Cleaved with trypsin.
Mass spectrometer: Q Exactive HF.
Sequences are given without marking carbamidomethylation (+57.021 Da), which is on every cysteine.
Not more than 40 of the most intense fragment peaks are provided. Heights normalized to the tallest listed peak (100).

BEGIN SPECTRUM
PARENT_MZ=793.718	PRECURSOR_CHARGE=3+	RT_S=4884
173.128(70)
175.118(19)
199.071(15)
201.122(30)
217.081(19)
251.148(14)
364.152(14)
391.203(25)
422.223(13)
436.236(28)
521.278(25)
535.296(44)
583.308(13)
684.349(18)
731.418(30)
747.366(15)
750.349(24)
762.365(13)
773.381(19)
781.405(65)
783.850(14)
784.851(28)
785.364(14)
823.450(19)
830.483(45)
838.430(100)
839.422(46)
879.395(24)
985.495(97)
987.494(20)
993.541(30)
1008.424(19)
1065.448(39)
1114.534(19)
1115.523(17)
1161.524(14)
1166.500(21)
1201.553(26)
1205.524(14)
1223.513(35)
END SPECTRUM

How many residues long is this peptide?
21 residues in total.

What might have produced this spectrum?
IHANVPVVYYGTGEENDFQAR (confidence 99%)

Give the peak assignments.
{"y(1)": 175.118, "b(2)": 251.148, "b(4)": 436.236, "y(4)": 521.278, "b(5)": 535.296, "b(7)": 731.418, "y(6)": 750.349, "b(8)": 830.483, "y(7)": 879.395, "b(9)": 993.541, "y(8)": 1008.424, "y(9)": 1065.448, "y(10)": 1166.500, "y(11)-H2O": 1205.524, "y(11)": 1223.513}

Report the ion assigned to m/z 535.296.
m/z: 535.296 | Ion: b(5) | Description: the first 5 residues (IHANV), charge 1+